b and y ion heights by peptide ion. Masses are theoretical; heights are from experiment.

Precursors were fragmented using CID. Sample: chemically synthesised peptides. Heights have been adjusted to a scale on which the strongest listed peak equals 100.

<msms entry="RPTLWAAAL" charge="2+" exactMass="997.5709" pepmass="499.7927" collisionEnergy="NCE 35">
<masses>203.14 254.16 274.18 345.21 363.21 398.73 434.25 468.29 531.29 654.37 725.41 796.45 867.48</masses>
<heights>11 2 2 3 1 27 100 4 2 6 8 26 20</heights>
<label>"y2" "b2" "y3" "y4" "b6^2" "b7^2" "b8^2" "b4" "y5" "b5" "b6" "b7" "b8"</label>
</msms>

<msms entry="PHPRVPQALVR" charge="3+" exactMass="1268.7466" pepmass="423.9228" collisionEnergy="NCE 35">
<masses>235.12 391.75 518.32 586.37 587.34</masses>
<heights>19 6 100 1 1</heights>
<label>"b2" "y7^2" "y9^2" "y5" "b5"</label>
</msms>

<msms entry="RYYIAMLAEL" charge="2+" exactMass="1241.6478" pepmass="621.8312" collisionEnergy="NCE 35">
<masses>261.14 332.18 399.70 445.27 456.24 483.24 491.76 556.28 576.31 596.32 647.34 667.36 760.43 798.40 911.48 982.52 1111.56</masses>
<heights>6 6 2 10 17 1 50 100 5 6 3 8 1 22 29 30 9</heights>
<label>"y2" "y3" "b6^2" "y4" "b7^2" "b3" "b8^2" "b9^2" "y5" "b4" "y6" "b5" "y7" "b6" "b7" "b8" "b9"</label>
</msms>

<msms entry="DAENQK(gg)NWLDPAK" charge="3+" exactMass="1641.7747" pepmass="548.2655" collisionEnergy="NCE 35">
<masses>187.07 215.62 218.15 315.20 316.11 365.20 400.68 422.22 430.23 457.70 543.31 558.22 607.32 664.34 713.32 728.86 729.39 748.84 764.38 800.35 843.44 914.40 1100.48</masses>
<heights>16 4 4 97 28 12 24 15 39 31 15 13 32 78 8 57 100 10 13 13 34 9 1</heights>
<label>"b2" "y4^2" "y2" "y3" "b3" "y6^2" "b6^2" "y7^2" "y4" "b7^2" "y5" "b5" "y9^2" "y10^2" "b11^2" "y11^2" "y6" "b12^2" "y12^2" "b6" "y7" "b7" "b8"</label>
</msms>

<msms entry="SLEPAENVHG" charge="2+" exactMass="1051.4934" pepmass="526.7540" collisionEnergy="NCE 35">
<masses>201.12 213.10 312.17 313.65 330.17 362.17 426.21 427.22 483.24 489.24 498.26 555.25 626.29 627.30 723.34 741.34 852.38</masses>
<heights>20 2 4 3 23 11 29 9 7 36 9 5 5 4 100 4 12</heights>
<label>"b2" "y2" "y3" "y6^2" "b3" "y7^2" "y4" "b4" "y9^2" "b9^2" "b5" "y5" "y6" "b6" "y7" "b7" "y8"</label>
</msms>

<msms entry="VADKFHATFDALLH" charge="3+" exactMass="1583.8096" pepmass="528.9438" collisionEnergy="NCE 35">
<masses>156.08 171.11 269.16 286.14 349.68 358.19 382.24 385.20 408.72 414.23 435.73 444.23 453.28 509.26 512.76 561.30 566.77 568.31 586.30 602.29 650.35 658.84 698.36 707.86 715.38 743.38 769.40 816.43 870.45 887.46 1024.52 1316.66</masses>
<heights>9 8 7 4 11 2 3 18 2 5 32 3 15 13 4 3 23 20 9 12 19 43 25 100 75 60 4 26 2 9 1 1</heights>
<label>"y1" "b2" "y2" "b3" "b6^2" "y6^2" "y3" "b7^2" "y7^2" "b4" "b8^2" "y8^2" "y4" "b9^2" "y9^2" "b5" "b10^2" "y5" "y10^2" "b11^2" "y11^2" "b12^2" "b6" "y12^2" "y6" "y13^2" "b7" "y7" "b8" "y8" "y9" "b12"</label>
</msms>

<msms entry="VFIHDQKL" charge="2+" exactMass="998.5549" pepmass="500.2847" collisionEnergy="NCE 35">
<masses>247.14 249.15 260.20 306.66 320.67 360.23 370.69 377.22 388.26 434.74 450.75 503.28 612.31 640.34 740.37 753.43 868.47 900.49</masses>
<heights>54 1 10 2 7 5 29 54 45 75 39 1 100 60 28 66 9 3</heights>
<label>"b2" "b4^2" "y2" "b5^2" "y5^2" "b3" "b6^2" "y6^2" "y3" "b7^2" "y7^2" "y4" "b5" "y5" "b6" "y6" "b7" "y7"</label>
</msms>

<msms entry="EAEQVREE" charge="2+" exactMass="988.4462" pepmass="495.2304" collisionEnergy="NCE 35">
<masses>148.06 201.09 277.10 330.13 330.67 357.18 395.19 421.70 430.71 433.20 458.19 532.27 557.26 660.33 713.36 789.37 842.40 860.41</masses>
<heights>5 4 11 5 2 3 12 20 12 100 4 40 8 16 7 7 8 3</heights>
<label>"y1" "b2" "y2" "b3" "y5^2" "b6^2" "y6^2" "b7^2" "y7^2" "y3" "b4" "y4" "b5" "y5" "b6" "y6" "b7" "y7"</label>
</msms>

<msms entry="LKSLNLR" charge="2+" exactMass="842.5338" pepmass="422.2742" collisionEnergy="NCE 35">
<masses>175.12 242.19 288.20 329.22 365.73 402.25 515.33 602.36 669.43 730.46</masses>
<heights>3 19 2 3 21 5 9 100 1 2</heights>
<label>"y1" "b2" "y2" "b3" "y6^2" "y3" "y4" "y5" "b6" "y6"</label>
</msms>

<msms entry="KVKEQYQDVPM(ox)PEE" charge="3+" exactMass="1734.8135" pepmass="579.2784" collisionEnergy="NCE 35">
<masses>356.27 374.16 521.19 559.80 608.32 618.24 681.84 730.37 794.89</masses>
<heights>7 21 18 13 1 5 100 2 39</heights>
<label>"b3" "y3" "y4" "b9^2" "b10^2" "y5" "b11^2" "b12^2" "b13^2"</label>
</msms>

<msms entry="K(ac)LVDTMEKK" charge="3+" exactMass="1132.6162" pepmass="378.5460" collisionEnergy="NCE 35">
<masses>138.11 142.60 147.11 268.15 275.21 284.20 318.67 365.69 383.27 404.25 425.72 482.26 494.26 498.29 535.29 599.34 636.34 751.37 859.42</masses>
<heights>3 4 3 3 9 14 100 1 6 16 47 17 1 42 7 10 3 3 2</heights>
<label>"y2^2" "b2^2" "y1" "y4^2" "y2" "b2" "y5^2" "b6^2" "b3" "y3" "y7^2" "y8^2" "b8^2" "b4" "y4" "b5" "y5" "y6" "b7"</label>
</msms>

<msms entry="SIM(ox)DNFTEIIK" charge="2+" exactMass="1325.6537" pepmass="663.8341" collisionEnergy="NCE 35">
<masses>260.20 348.16 373.28 463.19 502.32 563.78 577.23 603.37 620.32 724.30 750.44 825.34 864.48 954.39 979.51 1067.47 1126.54 1180.56</masses>
<heights>4 2 4 2 6 100 3 11 4 4 7 2 7 2 19 4 23 7</heights>
<label>"y2" "b3" "y3" "b4" "y4" "y9^2" "b5" "y5" "y10^2" "b6" "y6" "b7" "y7" "b8" "y8" "b9" "y9" "b10"</label>
</msms>